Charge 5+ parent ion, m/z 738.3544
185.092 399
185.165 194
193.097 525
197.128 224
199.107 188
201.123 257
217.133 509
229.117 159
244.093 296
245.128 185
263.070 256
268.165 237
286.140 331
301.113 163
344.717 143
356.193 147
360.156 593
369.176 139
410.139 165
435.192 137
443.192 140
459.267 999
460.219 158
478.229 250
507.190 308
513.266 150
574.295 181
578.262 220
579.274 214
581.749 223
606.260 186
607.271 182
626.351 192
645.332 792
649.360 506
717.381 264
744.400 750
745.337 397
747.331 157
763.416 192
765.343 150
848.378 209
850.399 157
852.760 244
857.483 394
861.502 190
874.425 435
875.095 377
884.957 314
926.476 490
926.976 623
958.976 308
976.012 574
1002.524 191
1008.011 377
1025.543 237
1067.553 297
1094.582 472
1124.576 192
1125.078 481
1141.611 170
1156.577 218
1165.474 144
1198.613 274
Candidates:
* GYKEEGTTTTPFDM[Oxidation]VVM[Oxidation]NELDRFHLVADVANR [good]
Modified residues: oxidation on M14 and oxidation on M17
Elemental formula: C159H247N43O54S2
Monoisotopic mass: 3686.7345 Da
Precursor mass error: +0.3 ppm
Share of listed intensity explained: 46%
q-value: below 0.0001
Protein's organism: Chlorobaculum tepidum
Order not fixed by the main ion series: G1-E4, G6-T7, T8-V15, V16-M17, N18-E19, L20-D21, F23-H24, V29-R32
Fragment ions:
459.27,y4+
574.30,y5+
645.33,y6+
744.40,y7+
857.48,y8+
1141.61,y10+
649.36,y11++
763.42,y13++
884.96,y15++
1008.01,y17++
478.23,b4+
607.27,b5+
765.34,b7+
1124.58,y10-NH3+
976.01,y17-CH4SO++
460.22,b4-H2O+
747.33,b7-H2O+
848.38,b8-H2O+
193.10,a2+
579.27,a5+
286.14,VAD internal
360.16,PFD internal
410.14,FDM[Oxidation] internal
507.19,PFDM[Oxidation] internal
606.26,PFDM[Oxidation]V internal

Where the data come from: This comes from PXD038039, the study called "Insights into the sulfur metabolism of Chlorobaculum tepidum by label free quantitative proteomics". This one is from Chlorobaculum tepidum TLS. Experimental condition: material: whole cell lysate; time: 40 hours post incubation. Enzyme: trypsin. The data were collected using HCD fragmentation.